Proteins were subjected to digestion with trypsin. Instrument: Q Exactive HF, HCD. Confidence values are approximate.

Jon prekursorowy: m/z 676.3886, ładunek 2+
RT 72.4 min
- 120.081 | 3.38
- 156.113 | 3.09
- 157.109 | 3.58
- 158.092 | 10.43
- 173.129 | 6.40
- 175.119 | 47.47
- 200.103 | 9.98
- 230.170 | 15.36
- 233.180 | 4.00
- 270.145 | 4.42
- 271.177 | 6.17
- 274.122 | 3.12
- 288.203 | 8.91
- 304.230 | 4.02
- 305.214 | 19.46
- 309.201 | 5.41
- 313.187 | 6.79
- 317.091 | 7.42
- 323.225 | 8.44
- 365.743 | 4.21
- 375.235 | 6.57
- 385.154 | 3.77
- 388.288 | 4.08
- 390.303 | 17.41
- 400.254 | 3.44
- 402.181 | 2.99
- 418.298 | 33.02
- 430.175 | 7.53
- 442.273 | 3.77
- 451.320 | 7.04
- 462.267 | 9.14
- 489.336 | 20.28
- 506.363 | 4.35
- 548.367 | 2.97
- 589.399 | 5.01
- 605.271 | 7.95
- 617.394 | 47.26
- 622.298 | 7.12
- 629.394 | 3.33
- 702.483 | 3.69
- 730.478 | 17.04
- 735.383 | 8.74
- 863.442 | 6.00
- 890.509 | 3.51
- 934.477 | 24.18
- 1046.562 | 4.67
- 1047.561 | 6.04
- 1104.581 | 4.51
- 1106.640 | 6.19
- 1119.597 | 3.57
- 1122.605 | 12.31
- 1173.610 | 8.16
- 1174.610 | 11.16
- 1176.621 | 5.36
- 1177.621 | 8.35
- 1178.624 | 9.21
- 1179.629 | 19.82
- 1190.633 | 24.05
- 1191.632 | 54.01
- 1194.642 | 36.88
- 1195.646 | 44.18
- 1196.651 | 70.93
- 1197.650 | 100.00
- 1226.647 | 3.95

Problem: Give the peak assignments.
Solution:
175.119	y1 +R
288.203	y2 +I
375.235	y3 +S
462.267	y4 +S
622.298	y5 +C[Carbamidomethyl]
735.383	y6 +I
863.442	y7 +Q
934.477	y8 +A
418.298	b1 +[TMTpro]-L
489.336	b2 +A
617.394	b3 +Q
730.478	b4 +I
890.509	b5 +C[Carbamidomethyl]
157.109	y1-H2O
158.092	y1-NH3
271.177	y2-NH3
605.271	y5-NH3
1046.562	b7-H2O
390.303	a1
589.399	a3
702.483	a4
313.187	internal AQI
402.181	internal QIC[Carbamidomethyl]
305.214	whole tag
1047.561	b7-H2O 13C

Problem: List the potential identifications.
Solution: [TMTpro]-LAQIC[Carbamidomethyl]SSIR
Probability: 0.99

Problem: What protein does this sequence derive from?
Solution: Borealin (Cdca8, Q8BHX3), residues 278 to 286.

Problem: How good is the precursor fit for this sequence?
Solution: m/z (calc) = 676.3880; error = +0.9 ppm.

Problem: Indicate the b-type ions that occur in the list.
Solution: b1, b2, b3, b4 and b5.